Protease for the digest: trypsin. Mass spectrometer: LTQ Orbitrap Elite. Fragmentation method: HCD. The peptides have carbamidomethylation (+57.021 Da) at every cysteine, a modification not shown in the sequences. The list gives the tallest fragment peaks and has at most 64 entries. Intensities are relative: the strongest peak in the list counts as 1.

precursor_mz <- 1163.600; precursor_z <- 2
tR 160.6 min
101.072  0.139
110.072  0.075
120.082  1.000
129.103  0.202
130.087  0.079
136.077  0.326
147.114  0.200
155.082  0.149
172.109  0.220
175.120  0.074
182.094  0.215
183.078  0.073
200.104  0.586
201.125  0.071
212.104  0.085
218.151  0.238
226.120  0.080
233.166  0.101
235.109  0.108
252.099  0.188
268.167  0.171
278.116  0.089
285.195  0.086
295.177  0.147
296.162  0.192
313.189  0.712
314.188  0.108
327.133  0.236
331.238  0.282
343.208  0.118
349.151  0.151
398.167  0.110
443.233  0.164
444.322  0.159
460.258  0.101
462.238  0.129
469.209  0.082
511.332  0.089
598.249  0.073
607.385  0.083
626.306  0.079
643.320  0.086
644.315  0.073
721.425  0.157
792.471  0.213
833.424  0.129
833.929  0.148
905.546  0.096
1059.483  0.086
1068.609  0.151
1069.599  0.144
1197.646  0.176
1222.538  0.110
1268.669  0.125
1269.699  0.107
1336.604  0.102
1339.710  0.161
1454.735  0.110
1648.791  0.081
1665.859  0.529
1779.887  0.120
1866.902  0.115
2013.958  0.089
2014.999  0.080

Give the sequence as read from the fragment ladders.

A precursor at m/z 1163.600 with charge 2+ means a neutral mass of 2325.185 Da.

Reading from the C-terminal end, the y series starts at water plus a proton (19.018):
y1 147.114: +128.096 = K
y2 218.151: +71.037 = A
y3 331.238: +113.087 = L/I
y4 444.322: +113.084 = L/I
y5 607.385: +163.063 = Y
y6 721.425: +114.040 = N
y7 792.471: +71.046 = A
y8 905.546: +113.075 = L/I
y9 1068.609: +163.063 = Y
y10 1197.646: +129.037 = E
y11 1268.669: +71.023 = A
y12 1339.710: +71.041 = A
y13 1454.735: +115.025 = D
y? 1779.887: +325.152 = an unresolved gap
y? 1866.902: +87.015 = S
y? 2013.958: +147.056 = F
MH+ exceeds the last y ion by 312.23, corresponding to an unresolved gap

Beginning at a proton (1.007), read the b ions from the N-terminus:
b2 200.104: +199.097 = maybe A + Q; order not shown
b3 313.189: +113.085 = L/I
b4 460.258: +147.069 = F

These singly charged ions give only part of the sequence: [gap 199.097]LFS[gap 325.152]DAAEYLANYLLAK. L is written for L/I.

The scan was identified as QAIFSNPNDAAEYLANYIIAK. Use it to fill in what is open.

- QA: calculated 199.096, observed 199.097
- NPN: calculated 325.139, observed 325.152
Calculated mass 2325.164 Da; observed 2325.185 Da.

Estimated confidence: high
Assigned peaks: 147.11 y1, 218.15 y2, 331.24 y3, 444.32 y4, 607.39 y5, 721.43 y6, 792.47 y7, 905.55 y8, 1068.61 y9, 1197.65 y10, 1268.67 y11, 1339.71 y12, 1454.74 y13, 1665.86 y15, 833.42 y15(2+), 1779.89 y16, 1866.90 y17, 2013.96 y18, 200.10 b2, 313.19 b3, 460.26 b4, 129.10 y1-18, 130.09 y1-17, 201.13 y2-17, 1648.79 y15-17, 182.09 b2-18, 183.08 b2-17, 295.18 b3-18, 296.16 b3-17, 443.23 b4-17, 643.32 b6-18, 644.32 b6-17, 101.07 a1, 172.11 a2, 285.20 a3, 212.10 internal NP, 235.11 internal FS, 278.12 internal NY, 327.13 internal PND, 349.15 internal FSN, 398.17 internal PNDA, 462.24 internal IFSN, 598.25 internal PNDAAE, 120.08 imm(F), 136.08 imm(Y), 833.93 y15(2+) M+1